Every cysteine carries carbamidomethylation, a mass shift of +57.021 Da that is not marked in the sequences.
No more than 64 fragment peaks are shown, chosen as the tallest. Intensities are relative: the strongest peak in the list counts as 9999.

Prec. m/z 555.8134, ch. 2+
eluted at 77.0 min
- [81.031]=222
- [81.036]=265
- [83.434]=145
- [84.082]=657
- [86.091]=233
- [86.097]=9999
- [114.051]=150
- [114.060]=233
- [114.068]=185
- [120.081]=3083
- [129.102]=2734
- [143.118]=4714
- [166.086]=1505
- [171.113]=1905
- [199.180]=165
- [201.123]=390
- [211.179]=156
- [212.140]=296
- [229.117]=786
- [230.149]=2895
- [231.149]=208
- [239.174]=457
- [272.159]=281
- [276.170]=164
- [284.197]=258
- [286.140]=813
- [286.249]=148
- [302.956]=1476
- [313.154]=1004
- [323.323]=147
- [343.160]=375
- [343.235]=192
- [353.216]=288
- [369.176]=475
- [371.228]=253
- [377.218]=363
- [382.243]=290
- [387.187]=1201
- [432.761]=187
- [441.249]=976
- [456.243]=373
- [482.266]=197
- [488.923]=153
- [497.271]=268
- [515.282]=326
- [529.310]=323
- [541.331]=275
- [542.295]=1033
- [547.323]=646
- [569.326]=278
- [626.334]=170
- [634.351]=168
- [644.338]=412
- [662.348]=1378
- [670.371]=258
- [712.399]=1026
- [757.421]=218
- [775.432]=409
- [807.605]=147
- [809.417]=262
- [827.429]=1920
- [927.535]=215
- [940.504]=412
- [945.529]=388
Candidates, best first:
1. GLIDGLTKFF (confident, 99%)
Modifications: none
Elemental formula: C54H83N11O14
Calculated mass: 1109.6121 Da
Precursor mass error: +0.1 ppm
Matched intensity: 74%
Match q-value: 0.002
Termini: one end was not made by the enzyme
Assignments: 166.086 = y1 | 313.154 = y2 | 441.249 = y3 | 542.295 = y4 | 712.399 = y6 | 827.429 = y7 | 940.504 = y8 | 171.113 = b2 | 284.197 = b3 | 456.243 = b5 | 569.326 = b6 | 670.371 = b7 | 945.529 = b9 | 809.417 = y7-H2O | 927.535 = b9-H2O | 143.118 = a2 | 541.331 = a6 | 201.123 = internal-ID-CO | 212.140 = internal-TK-H2O | 229.117 = internal-ID | 230.149 = internal-TK | 272.159 = internal-GLT | 276.170 = internal-KF | 286.140 = internal-IDG | 343.235 = internal-LTK | 377.218 = internal-TKF | 387.187 = internal-DGLT | 84.082 = immonium K-NH3 | 86.097 = immonium L/I | 120.081 = immonium F

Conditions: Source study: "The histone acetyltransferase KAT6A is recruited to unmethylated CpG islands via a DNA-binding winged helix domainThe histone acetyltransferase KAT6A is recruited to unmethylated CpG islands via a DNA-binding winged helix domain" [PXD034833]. The sample analysed here came from Homo sapiens. Experimental condition: strain: HEK293; material: cells; extract: FLAG immunoprecipitation. Digest: trypsin. For these measurements the instrument was Q Exactive HF and fragmentation was done by HCD.